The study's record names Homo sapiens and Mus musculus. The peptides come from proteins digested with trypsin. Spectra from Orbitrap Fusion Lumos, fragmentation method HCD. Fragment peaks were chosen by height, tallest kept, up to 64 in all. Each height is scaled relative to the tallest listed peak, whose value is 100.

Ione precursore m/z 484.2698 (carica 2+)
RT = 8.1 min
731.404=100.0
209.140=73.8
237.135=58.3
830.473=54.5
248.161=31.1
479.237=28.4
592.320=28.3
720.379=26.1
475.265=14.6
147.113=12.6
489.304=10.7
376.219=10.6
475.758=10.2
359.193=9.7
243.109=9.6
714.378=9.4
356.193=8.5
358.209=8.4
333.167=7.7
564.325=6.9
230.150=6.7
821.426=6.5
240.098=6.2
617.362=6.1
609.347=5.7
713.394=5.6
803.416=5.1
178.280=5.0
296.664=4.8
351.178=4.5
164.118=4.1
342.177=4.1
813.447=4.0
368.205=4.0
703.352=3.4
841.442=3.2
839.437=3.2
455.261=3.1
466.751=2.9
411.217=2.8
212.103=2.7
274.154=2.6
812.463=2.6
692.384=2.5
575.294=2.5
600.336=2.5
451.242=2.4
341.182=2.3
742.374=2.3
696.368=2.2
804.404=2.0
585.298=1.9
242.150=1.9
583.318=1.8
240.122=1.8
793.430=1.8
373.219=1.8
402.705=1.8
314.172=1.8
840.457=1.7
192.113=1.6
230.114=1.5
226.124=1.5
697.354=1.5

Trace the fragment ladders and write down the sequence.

Precursor neutral mass is 966.525 Da (m/z 484.2698, charge state 2+).

y series, read from the C-terminus, starting from water plus a proton (19.018):
y1 147.113: +128.095 = K
y2 248.161: +101.048 = T
y3 376.219: +128.058 = Q
y4 489.304: +113.085 = L/I
y5 617.362: +128.058 = Q
y6 731.404: +114.042 = N
y7 830.473: +99.069 = V
Spacing between the final y ion and MH+: 137.06 = H

b ladder (N-terminus first), start = proton (1.007):
b2 237.135: +236.128 = a gap, perhaps H + V
b3 351.178: +114.043 = N
b4 479.237: +128.059 = Q
b5 592.320: +113.083 = L/I
b6 720.379: +128.059 = Q
b7 821.426: +101.047 = T
Beyond the last b ion, up to the whole peptide (MH+, less water): 128.10 = K

Matched peptide: HVNQLQTK. Calculated mass: 966.525 Da. Caveat: nothing in these steps tells L from I.

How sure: 99%
Matched peaks: y1 = 147.113 | y2 = 248.161 | y3 = 376.219 | y4 = 489.304 | y5 = 617.362 | y6 = 731.404 | y7 = 830.473 | b2 = 237.135 | b3 = 351.178 | b4 = 479.237 | b4^2 = 240.122 | b5 = 592.320 | b5^2 = 296.664 | b6 = 720.379 | b7 = 821.426 | b7^2 = 411.217 | y2-H2O = 230.150 | y3-H2O = 358.209 | y3-NH3 = 359.193 | y5-NH3 = 600.336 | y6-H2O = 713.394 | y6-NH3 = 714.378 | y7-H2O = 812.463 | y7-NH3 = 813.447 | b3-H2O = 333.167 | b5-NH3 = 575.294 | b6-NH3 = 703.352 | b7-H2O = 803.416 | b7-NH3 = 804.404 | b7-NH3^2 = 402.705 | a2 = 209.140 | a4 = 451.242 | a5 = 564.325 | a6 = 692.384 | a7 = 793.430 | parent-H2O^2 = 475.265 | parent-NH3^2 = 475.758 | int QT-H2O = 212.103 | int QT = 230.114 | int QL = 242.150 | int NQ = 243.109 | int VNQ = 342.177 | int NQL = 356.193 | int VNQL = 455.261